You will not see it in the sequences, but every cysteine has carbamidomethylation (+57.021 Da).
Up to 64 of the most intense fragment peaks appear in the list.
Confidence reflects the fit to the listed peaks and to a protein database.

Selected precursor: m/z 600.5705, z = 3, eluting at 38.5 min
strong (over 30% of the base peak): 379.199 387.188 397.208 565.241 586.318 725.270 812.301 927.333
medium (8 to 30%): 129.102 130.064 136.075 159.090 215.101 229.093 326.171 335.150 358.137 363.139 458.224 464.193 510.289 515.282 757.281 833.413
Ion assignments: 335.150 is y2 | 464.193 is y3 | 565.241 is y4 | 725.270 is y5 | 363.139 is y5++ | 812.301 is y6 | 927.333 is y7 | 229.093 is b2 | 358.137 is b3 | 757.281 is b6-NH3 | 215.101 is int(VD) | 159.090 is W immonium
Candidate sequences:
* NNEEWTVDSCTECR (firm)
Chemical formula: C70H106N22O30S2
Monoisotopic mass: 1798.6887 Da
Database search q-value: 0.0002
Precursor neutral mass: 1798.690 Da

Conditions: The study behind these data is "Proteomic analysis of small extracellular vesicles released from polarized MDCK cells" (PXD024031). Derived from Canis lupus familiaris. Conditions of this sample: strain: MDCK; material: small extracellular vesicles (100,000 g pellet) from conditioned medium; medium: culture medium without fetal bovine serum. Proteolysis: trypsin. The mass spectrometer was Q Exactive.